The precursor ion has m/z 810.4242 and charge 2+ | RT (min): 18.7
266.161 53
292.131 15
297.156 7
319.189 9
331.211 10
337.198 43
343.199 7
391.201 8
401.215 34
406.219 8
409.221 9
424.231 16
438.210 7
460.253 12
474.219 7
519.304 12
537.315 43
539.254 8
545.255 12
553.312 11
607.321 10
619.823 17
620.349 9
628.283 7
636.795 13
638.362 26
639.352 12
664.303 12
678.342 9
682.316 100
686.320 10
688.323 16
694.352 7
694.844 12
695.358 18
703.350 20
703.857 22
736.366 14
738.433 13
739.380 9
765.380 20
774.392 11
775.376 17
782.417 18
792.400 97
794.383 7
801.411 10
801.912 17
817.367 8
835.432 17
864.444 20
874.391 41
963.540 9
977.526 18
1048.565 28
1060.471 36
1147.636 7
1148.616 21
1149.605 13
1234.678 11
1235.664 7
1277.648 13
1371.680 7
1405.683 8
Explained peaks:
y3 +VGR 331.211
y4 +E 460.253
y5 +F 607.321
y6 +E 736.366
y7 +V 835.432
y8 +K 963.540
y10 +GQ 1148.616
y11 +E 1277.648
y12 +Q 1405.683
y12++ 703.350
b3 +TLQ 343.199
b12++ 694.844
y7-H2O++ 409.221
y12-H2O++ 694.352
b12-NH3 1371.680
prec-H2O++ 801.411
prec-NH3++ 801.912
y12++ M+1 703.857
Peptide candidates:
#1 TLQEGQKVEFEVGR | fairly confident
#2 TLQEGQKVEFDVAR | doubtful
The fragments do not clearly separate these candidates.
Modifications: none; Precursor mass error: +1.5 ppm; Cleavages seen: 10 of 13; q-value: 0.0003; Protein: Cold-shock protein CspC (cspC, Q1DEI3); Residues: 41-54; Taxon: Myxococcus xanthus; Neutral mass: 1618.834 Da
Further peaks fit a co-eluting peptide: VGASASVAIVSGQTSSAK, charge 2, m/z 810.43; its peaks: y7 678.342, y8 765.380, y9 864.444, y10 977.526, y11 1048.565, y12 1147.636

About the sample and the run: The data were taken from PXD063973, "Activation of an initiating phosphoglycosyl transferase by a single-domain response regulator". Organism(s): Myxococcus xanthus DK 1622. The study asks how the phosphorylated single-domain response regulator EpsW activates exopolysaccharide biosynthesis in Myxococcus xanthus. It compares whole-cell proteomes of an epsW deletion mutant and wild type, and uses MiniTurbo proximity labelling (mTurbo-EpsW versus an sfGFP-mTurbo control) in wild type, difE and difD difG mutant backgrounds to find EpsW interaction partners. Conditions of this sample: strain: DK1622 background; material: cells. Protease for the digest: trypsin. MS instrument: Orbitrap Exploris 480 | fragmentation: HCD.